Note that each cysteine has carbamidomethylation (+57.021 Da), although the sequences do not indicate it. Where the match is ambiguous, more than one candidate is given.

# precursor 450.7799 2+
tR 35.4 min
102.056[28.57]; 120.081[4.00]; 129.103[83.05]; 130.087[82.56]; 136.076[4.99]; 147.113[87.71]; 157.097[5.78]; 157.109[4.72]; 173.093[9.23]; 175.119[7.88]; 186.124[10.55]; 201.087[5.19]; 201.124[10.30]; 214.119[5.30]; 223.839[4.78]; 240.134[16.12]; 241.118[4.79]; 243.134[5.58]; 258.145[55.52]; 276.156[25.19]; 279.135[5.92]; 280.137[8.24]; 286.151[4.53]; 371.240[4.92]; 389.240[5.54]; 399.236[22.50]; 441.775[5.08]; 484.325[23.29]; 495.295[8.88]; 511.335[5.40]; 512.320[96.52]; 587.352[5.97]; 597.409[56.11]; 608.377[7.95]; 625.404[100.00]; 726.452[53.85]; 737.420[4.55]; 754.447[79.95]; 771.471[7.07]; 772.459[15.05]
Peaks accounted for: {"147.113": "y1", "276.156": "y2", "389.240": "y3", "286.151": "b2", "399.236": "b3", "512.320": "b4", "625.404": "b5", "754.447": "b6", "129.103": "y1-H2O", "130.087": "y1-NH3", "258.145": "y2-H2O", "495.295": "b4-NH3", "608.377": "b5-NH3", "737.420": "b6-NH3", "371.240": "a3", "484.325": "a4", "597.409": "a5", "726.452": "a6", "441.775": "parent-H2O++", "243.134": "EL internal", "102.056": "E immonium"}
Best candidate: RELLLEK 0.99
Calculated mass: 899.5440 Da
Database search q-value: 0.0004
Source protein: Rhodanese-like domain-containing protein 14, chloroplastic (At4g27700, Q94A65)
Neutral mass: 899.545 Da

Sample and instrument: Cleaved with trypsin. The instrument in this experiment was Q Exactive HF; ions were fragmented by HCD.